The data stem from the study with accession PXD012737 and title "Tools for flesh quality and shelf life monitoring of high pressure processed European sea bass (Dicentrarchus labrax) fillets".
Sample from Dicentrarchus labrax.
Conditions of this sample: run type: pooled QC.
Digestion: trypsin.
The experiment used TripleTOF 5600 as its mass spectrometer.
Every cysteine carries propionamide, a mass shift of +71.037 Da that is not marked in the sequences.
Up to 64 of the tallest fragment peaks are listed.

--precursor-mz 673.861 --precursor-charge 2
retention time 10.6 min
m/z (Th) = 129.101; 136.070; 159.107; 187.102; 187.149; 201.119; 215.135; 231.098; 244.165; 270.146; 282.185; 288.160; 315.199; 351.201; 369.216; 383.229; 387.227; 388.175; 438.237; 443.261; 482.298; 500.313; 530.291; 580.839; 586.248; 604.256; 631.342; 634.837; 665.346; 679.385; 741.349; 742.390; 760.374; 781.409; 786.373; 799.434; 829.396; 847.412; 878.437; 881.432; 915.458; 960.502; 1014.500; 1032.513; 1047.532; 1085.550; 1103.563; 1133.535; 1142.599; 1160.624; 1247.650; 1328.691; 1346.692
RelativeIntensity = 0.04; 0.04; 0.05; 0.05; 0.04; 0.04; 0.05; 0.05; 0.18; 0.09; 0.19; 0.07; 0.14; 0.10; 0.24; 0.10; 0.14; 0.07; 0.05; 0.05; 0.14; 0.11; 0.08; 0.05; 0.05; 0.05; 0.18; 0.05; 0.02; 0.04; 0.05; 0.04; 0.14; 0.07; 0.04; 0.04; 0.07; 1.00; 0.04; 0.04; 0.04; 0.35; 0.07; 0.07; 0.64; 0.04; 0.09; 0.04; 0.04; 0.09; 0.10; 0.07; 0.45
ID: VSLSISETSQAPK
Assignment confidence: high, 99%
Not ruled out: nothing close
Modified residues: none | Protein: Titin (A0A8P4FY84) | Organism: Dicentrarchus labrax | Observed mass: 1345.707 Da
Marked peaks:
y1-H2O: 129.10
internal ET: 231.10
y2: 244.17
b3-H2O: 282.19
y3: 315.20
b4-H2O: 369.22
b4: 387.23
y4: 443.26
b5-H2O: 482.30
b5: 500.31
y5: 530.29
y6: 631.34
prec-NH3^2: 665.35
y7: 760.37
b8-H2O: 799.43
y8-H2O: 829.40
y8: 847.41
y9: 960.50
b10-H2O: 1014.50
b10: 1032.51
y10: 1047.53
b11-H2O: 1085.55
b11: 1103.56
y11-H2O: 1142.60
y11: 1160.62
y12: 1247.65